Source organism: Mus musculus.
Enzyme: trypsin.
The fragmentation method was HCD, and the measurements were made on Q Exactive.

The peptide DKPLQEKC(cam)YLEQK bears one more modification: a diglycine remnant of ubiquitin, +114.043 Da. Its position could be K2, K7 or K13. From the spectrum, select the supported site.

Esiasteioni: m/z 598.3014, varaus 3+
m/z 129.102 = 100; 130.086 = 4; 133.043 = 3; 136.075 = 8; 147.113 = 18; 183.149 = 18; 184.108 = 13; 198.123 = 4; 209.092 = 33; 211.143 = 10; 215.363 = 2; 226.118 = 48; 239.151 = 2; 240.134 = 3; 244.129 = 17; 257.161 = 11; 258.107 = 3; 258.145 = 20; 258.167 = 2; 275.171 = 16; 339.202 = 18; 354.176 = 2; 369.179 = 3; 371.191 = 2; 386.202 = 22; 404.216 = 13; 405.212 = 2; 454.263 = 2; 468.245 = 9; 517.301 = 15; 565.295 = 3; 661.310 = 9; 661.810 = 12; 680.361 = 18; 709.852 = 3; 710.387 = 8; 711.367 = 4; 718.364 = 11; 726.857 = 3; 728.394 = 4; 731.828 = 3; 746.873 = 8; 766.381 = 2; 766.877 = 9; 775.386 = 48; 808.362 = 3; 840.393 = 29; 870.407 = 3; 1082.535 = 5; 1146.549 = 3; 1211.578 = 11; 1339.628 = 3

Localized to K7: DKPLQEK(gg)C(cam)YLEQK. When tested against b2 at 244.129, y11^2 at 775.386 and y8 at 1211.578, the placement at K7 holds and the placement at K2 does not. Placement on K7 fits y1 at 147.113, y5 at 680.361 and y6 at 840.393; placement on K13 does not.

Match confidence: near certain
Assignments:
129.102,y1-18
775.386,y11^2
226.118,b2-18
840.393,y6
386.202,y3-18
258.145,y2-17
680.361,y5
147.113,y1
339.202,int(PLQ)
183.149,int(PL-28)
244.129,b2
275.171,y2
517.301,y4
404.216,y3
661.810,y9-17^2
257.161,y2-18
1211.578,y8
211.143,int(PL)
661.310,y9-18^2
766.877,y11-17^2
468.245,b7-18^2
136.075,imm Y
710.387,int(PLQEK(gg))
1082.535,y7
130.086,y1-17
711.367,b6
1339.628,y9
133.043,imm C(cam)
258.107,int(QE)
726.857,y10^2
565.295,b5-17
766.381,y11-18^2
454.263,b4
371.191,int(LQE)